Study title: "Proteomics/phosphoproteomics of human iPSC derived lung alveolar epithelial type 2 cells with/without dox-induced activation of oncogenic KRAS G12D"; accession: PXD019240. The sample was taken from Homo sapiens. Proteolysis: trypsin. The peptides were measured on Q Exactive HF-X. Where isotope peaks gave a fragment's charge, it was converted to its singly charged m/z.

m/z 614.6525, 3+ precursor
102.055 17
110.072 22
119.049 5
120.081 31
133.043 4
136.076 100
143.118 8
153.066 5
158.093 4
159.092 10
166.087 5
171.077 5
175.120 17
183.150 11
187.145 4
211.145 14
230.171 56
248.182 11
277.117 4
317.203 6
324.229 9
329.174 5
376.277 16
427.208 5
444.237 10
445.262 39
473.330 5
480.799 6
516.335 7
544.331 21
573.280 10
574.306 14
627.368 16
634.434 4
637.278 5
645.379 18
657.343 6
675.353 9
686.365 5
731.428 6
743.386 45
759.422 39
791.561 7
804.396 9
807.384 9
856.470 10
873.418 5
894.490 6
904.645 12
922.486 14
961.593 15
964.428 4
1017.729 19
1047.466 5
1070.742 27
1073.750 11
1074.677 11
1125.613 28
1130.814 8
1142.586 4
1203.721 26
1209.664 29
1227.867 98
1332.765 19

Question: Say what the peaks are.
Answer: 175.120: y1 +R, 637.278: y4 +EWM[Oxidation], 807.384: y6 +GI, 317.203: b1 +[TMT6plex]-S, 445.262: b2 +Q, 544.331: b3 +V, 645.379: b4 +T, 759.422: b5 +N, 922.486: b6 +Y, 158.093: y1-17, 153.066: y2-17(2+), 444.237: y3-64, 573.280: y4-64, 686.365: y5-64, 743.386: y6-64, 856.470: y7-64, 627.368: b4-18, 516.335: a3, 731.428: a5, 894.490: a6, 102.055: imm(E), 136.076: imm(Y), 159.092: imm(W), 230.171: intact tag

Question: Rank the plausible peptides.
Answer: [TMT6plex]-SQVTNYLGIEWM[Oxidation]R (prob. 0.99)

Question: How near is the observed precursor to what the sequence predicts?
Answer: With a calculated m/z of 614.6521, the error comes to +0.7 ppm.

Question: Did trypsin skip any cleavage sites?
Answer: None present.

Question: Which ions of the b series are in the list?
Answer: b1, b2, b3, b4, b5 and b6.

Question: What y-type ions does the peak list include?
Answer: y1, y4 and y6.